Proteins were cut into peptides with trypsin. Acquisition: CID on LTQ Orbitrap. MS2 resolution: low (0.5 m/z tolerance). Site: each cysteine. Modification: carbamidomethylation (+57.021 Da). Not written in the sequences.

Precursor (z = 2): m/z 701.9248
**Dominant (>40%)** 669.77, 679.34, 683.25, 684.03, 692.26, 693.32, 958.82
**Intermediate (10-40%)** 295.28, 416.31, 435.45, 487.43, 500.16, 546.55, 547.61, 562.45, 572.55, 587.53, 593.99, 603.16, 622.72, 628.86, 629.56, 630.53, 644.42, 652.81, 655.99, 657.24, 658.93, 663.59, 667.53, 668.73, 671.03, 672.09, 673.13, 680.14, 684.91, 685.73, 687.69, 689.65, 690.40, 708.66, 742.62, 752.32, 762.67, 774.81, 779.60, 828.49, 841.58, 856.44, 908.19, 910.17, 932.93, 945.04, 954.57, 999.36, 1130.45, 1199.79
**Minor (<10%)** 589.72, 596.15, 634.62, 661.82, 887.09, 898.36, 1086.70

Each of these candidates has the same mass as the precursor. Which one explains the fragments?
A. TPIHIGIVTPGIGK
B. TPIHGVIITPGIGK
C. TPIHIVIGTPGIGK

C, that is, TPIHIVIGTPGIGK. How many b and y ions does each candidate match? 12 for A, 10 for B and 15 for C.

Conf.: 0.99
Matched peaks: y6 (572.55), y7 (629.56), y8 (742.62), y9 (841.58), y10 (954.57), y11(2+) (546.55), y12(2+) (603.16), b5 (562.45), b11 (1086.70), b12 (1199.79)